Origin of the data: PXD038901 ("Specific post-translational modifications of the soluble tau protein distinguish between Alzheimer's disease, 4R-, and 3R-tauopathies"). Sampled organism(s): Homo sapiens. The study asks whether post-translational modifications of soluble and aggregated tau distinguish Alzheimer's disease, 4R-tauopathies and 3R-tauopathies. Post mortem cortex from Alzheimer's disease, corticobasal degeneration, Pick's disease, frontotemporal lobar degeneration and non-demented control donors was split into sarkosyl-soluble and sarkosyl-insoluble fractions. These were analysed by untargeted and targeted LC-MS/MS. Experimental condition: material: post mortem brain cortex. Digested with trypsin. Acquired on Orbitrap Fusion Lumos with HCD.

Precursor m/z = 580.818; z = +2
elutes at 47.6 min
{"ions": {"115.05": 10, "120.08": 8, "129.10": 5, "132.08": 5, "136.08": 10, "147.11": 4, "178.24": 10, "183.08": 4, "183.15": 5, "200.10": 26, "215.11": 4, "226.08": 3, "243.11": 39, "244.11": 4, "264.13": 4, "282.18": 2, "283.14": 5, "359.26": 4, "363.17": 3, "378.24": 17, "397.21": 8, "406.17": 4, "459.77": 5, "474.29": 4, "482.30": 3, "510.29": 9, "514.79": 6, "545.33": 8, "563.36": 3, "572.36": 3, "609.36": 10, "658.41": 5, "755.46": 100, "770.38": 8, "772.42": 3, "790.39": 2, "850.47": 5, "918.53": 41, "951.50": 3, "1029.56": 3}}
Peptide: [Carbamyl]-AQYPIADLVK
Match probability: 80%
Explained peaks:
755.46  y7
918.53  y8
243.11  b2
378.24  y7++
609.36  int(PIADLV)
136.08  Imm-Y
115.05  b1
510.29  int(PIADL)
397.21  int(PIAD)
545.33  y5
514.79  y9-H2O++
658.41  y6
459.77  y8++
129.10  y1-H2O
215.11  a2
406.17  b3
359.26  y3
147.11  y1
474.29  y4
1029.56  y9-NH3
226.08  b2-NH3
282.18  int(PIA)